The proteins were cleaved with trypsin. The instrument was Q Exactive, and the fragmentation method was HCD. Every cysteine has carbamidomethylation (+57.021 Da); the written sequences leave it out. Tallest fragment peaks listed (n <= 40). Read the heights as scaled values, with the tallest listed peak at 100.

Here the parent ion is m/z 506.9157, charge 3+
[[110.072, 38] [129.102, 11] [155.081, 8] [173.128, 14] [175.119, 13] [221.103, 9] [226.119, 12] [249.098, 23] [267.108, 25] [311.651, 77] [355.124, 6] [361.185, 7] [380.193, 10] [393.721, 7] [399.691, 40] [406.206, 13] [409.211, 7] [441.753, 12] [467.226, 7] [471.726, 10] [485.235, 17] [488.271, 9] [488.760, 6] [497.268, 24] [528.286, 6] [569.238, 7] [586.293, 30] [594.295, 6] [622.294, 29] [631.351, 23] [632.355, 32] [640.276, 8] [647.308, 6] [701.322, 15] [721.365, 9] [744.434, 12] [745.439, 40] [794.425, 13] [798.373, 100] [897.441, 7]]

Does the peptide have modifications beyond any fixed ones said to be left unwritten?
No reportable modification.

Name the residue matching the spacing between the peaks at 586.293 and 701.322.
Spacing 115.029 -> aspartate (D), residue mass 115.027.

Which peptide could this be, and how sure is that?
PQSTAHVPDGEQPR - confident

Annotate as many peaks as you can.
175.119 (y1); 586.293 (y5); 701.322 (y6); 798.373 (y7); 399.691 (y7 2+); 897.441 (y8); 647.308 (y12 2+); 226.119 (b2); 485.235 (b5); 622.294 (b6); 311.651 (b6 2+); 721.365 (b7); 361.185 (b7 2+); 467.226 (b9 2+); 594.295 (a6); 110.072 (imm H)

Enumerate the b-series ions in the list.
b2, b5, b6, b7 and b9.

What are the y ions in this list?
y1, y5, y6, y7, y8 and y12.

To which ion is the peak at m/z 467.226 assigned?
The ion b9 2+ gives the peak at m/z 467.226; it corresponds to the first 9 residues (PQSTAHVPD), charge 2+.

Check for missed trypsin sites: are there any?
No site was missed.